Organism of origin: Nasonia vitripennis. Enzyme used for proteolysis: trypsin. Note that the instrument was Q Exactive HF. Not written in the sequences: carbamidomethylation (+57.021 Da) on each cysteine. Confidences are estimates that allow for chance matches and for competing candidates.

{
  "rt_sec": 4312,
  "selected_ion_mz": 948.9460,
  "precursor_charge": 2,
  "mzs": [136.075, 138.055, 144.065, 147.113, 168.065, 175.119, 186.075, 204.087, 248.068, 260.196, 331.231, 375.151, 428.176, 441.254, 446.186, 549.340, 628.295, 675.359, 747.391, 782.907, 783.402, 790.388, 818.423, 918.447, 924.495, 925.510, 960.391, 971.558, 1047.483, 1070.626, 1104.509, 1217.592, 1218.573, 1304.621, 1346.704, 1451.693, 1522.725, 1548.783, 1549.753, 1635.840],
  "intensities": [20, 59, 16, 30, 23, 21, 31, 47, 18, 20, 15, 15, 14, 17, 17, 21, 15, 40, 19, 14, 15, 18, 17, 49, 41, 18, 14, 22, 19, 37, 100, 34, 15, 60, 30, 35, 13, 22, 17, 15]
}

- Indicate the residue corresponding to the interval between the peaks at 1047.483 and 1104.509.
  The two peaks differ by 57.026; this matches glycine (G), residue mass 57.021.

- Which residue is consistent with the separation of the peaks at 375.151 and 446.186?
  That is a gap of 71.035, so it matches alanine (A) (residue mass 71.037).

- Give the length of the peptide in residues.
  19 amino acid residues.

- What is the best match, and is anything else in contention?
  {"STDAAFSLGEGADGLACVR": "very high, 99%"}

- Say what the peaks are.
  y1 = 175.119; b4 = 375.151; b5-18 = 428.176; b5 = 446.186; y6 = 675.359; y7 = 790.388; y9 = 918.447; y10 = 1047.483; y11 = 1104.509; y12 = 1217.592; y13 = 1304.621; y14 = 1451.693; y15 = 1522.725